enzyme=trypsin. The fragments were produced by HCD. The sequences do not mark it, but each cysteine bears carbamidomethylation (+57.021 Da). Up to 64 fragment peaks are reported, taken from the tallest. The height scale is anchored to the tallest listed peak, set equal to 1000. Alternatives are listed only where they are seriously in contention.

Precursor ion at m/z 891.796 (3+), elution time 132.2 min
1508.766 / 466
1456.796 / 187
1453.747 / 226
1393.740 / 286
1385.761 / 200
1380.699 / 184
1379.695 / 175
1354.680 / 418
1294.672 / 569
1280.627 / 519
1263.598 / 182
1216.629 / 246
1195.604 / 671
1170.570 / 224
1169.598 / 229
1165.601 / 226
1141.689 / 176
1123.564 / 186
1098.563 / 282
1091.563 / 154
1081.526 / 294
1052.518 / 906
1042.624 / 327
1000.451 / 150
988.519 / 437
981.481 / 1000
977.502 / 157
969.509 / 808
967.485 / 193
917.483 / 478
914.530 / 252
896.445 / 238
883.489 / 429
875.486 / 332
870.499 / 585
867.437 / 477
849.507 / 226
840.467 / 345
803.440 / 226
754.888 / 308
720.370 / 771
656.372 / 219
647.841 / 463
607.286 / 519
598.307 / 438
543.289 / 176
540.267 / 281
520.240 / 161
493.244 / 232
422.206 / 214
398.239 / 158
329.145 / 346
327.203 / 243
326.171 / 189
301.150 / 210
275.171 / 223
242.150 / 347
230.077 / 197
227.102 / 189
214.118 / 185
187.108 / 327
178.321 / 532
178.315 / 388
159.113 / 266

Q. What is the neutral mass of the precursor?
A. With 1.00728 as the proton mass, (m/z − 1.00728) × 3 = 2672.366 Da.

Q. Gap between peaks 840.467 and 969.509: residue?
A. The residue matching the gap of 129.042 is glutamate (E), residue mass 129.043.

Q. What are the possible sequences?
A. SVLQNAAREPEVVDLANFLNAM(ox)GAK [near certain]

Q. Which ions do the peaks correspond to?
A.
275.171 y3
422.206 y4
493.244 y5
607.286 y6
720.370 y7
867.437 y8
981.481 y9
1052.518 y10
1165.601 y11
1280.627 y12
1379.695 y13
1123.564 y21 2+
187.108 b2
840.467 b8
969.509 b9
1195.604 b11
598.307 b11 2+
1294.672 b12
647.841 b12 2+
1393.740 b13
1508.766 b14
754.888 b14 2+
977.502 b18 2+
543.289 y6-CH4SO
656.372 y7-CH4SO
803.440 y8-CH4SO
917.483 y9-CH4SO
988.519 y10-CH4SO
1216.629 y12-CH4SO
1263.598 y12-NH3
1091.563 y21-CH4SO 2+
159.113 a2
227.102 int. EP
242.150 int. LQ
326.171 int. PEV
540.267 int. PEVVD
1380.699 y13 iso1

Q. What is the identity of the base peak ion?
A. That's y9 at m/z 981.481, in other words the last 9 residues (NFLNAMGAK), charge 1+.

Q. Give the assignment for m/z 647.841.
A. It is b12 2+ at m/z 647.841: the first 12 residues (SVLQNAAREPEV), charge 2+.

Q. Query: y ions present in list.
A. y3, y4, y5, y6, y7, y8, y9, y10, y11, y12, y13 and y21.